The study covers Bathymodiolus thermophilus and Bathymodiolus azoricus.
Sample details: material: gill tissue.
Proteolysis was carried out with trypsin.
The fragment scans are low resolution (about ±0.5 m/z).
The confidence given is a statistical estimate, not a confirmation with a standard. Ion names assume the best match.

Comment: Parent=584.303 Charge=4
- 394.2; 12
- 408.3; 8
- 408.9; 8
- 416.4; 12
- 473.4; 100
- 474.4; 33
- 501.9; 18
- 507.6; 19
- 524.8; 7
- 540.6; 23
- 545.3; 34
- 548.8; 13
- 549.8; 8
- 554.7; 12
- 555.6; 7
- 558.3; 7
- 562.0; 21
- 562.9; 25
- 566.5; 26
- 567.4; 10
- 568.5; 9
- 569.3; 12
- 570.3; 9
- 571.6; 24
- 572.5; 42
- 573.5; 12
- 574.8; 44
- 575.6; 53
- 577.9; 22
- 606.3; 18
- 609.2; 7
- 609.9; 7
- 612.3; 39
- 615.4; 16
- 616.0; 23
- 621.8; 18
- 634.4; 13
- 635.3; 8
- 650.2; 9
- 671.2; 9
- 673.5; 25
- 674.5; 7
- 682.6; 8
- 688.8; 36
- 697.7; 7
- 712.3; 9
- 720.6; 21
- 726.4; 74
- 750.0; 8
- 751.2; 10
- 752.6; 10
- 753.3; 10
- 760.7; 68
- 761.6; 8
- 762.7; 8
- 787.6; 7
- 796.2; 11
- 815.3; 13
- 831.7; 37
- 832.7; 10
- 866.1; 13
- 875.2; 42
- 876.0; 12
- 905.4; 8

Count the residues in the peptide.
Its length is 21 residues.

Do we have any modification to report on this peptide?
No, nothing to report.

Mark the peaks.
y3 = 416.4, y4 = 473.4, y6 = 673.5, y14^2 = 760.7, y18^3 = 688.8, y19^3 = 726.4, b7 = 815.3, b7^2 = 408.3, b10^2 = 571.6, b15^2 = 831.7, b16^2 = 875.2, y4+i = 474.4, y6+i = 674.5

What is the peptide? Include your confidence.
- SAIDKHYPNDKATGYSLGQIR - secure, 99%